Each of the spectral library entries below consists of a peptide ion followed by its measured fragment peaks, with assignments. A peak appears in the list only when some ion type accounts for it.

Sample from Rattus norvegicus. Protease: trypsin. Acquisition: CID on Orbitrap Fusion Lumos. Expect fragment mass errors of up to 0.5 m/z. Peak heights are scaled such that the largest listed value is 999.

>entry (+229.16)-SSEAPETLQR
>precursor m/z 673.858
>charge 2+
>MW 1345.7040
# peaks
286.22 (rel. int. 85) (y2-NH3)
289.17 (rel. int. 45) (a1)
317.16 (rel. int. 147) (b1)
376.22 (rel. int. 65) (a2)
404.23 (rel. int. 87) (b2)
500.22 (rel. int. 67) (y4-NH3)
505.20 (rel. int. 150) (a3)
515.30 (rel. int. 41) (b3-H2O)
517.29 (rel. int. 930) (y4)
533.30 (rel. int. 791) (b3)
576.43 (rel. int. 78) (a4)
586.22 (rel. int. 41) (b4-H2O)
604.27 (rel. int. 752) (b4)
646.30 (rel. int. 40) (y5)
664.95 (rel. int. 999) (precursor-H2O++)
701.35 (rel. int. 54) (b5)
726.36 (rel. int. 41) (y6-NH3)
743.33 (rel. int. 526) (y6)
744.35 (rel. int. 57) (y6 isotope)
802.37 (rel. int. 108) (a6)
814.47 (rel. int. 884) (y7)
830.42 (rel. int. 994) (b6)
913.50 (rel. int. 174) (b7-H2O)
931.46 (rel. int. 341) (b7)
943.48 (rel. int. 167) (y8)
1026.53 (rel. int. 105) (b8-H2O)
1030.52 (rel. int. 453) (y9)
1044.53 (rel. int. 321) (b8)
1144.51 (rel. int. 41) (a9)
1172.56 (rel. int. 421) (b9)
1173.44 (rel. int. 60) (b9 isotope)
//
Probability correct: 0.99